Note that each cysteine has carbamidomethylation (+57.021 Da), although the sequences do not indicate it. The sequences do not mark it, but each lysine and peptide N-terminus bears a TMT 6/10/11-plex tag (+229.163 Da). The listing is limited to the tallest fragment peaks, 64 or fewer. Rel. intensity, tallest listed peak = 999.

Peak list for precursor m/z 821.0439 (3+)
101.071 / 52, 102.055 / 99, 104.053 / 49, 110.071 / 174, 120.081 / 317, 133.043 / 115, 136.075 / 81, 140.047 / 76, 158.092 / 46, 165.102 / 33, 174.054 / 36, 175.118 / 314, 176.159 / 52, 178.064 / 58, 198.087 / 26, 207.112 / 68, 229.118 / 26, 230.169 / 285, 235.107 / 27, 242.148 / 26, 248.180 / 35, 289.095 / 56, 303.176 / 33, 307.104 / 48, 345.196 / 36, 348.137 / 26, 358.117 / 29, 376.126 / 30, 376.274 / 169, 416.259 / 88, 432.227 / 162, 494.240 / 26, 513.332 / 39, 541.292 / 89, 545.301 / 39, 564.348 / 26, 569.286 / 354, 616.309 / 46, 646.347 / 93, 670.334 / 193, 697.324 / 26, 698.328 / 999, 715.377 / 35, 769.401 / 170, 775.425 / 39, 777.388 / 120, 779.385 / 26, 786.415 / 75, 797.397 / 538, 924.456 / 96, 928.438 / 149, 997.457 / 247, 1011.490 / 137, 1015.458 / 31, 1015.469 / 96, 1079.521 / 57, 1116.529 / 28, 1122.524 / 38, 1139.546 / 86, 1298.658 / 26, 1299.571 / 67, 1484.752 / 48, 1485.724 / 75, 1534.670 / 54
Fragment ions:
101.071  immonium Q
102.055  immonium E
104.053  immonium M
110.071  immonium H
120.081  immonium F
133.043  immonium C(cam)
158.092  y1-NH3
175.118  y1
207.112  internal-SF-CO
229.118  internal-EV
230.169  cleaved tag
235.107  internal-SF
242.148  internal-LQ
289.095  internal-CQ
303.176  y2
358.117  internal-CQS-H2O
376.126  internal-CQS
416.259  y3
432.227  b2
541.292  a3
545.301  y4
569.286  b3
646.347  y5
670.334  a4
698.328  b4
769.401  a5
777.388  y6
779.385  b5-H2O
797.397  b5
924.456  y7
928.438  b6
997.457  b7-H2O
1011.490  y8
1015.469  b7
1122.524  y9-NH3
1139.546  y9
1299.571  y10
Best match: SDHEVMSFCQSFMTELQR (prob. 99%)
Mods: only the fixed ones
Elemental formula: C101[13C]4H162N27[15N]O34S3
Calculated mass: 2460.1075 Da
Intensity explained: 81%
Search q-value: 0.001
Source protein: Glutamate dehydrogenase (NEMVEDRAFT_v1g227888, A7RFX2)
Precursor neutral mass: 2460.110 Da

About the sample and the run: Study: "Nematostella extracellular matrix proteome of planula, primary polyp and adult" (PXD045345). The sample analysed here came from Nematostella vectensis. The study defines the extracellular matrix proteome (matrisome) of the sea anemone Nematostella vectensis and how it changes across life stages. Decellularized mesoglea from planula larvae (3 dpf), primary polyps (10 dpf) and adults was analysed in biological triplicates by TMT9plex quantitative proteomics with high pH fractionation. The sample: material: decellularized mesoglea (extracellular matrix). For digestion, trypsin was used. Which instrument? Q Exactive.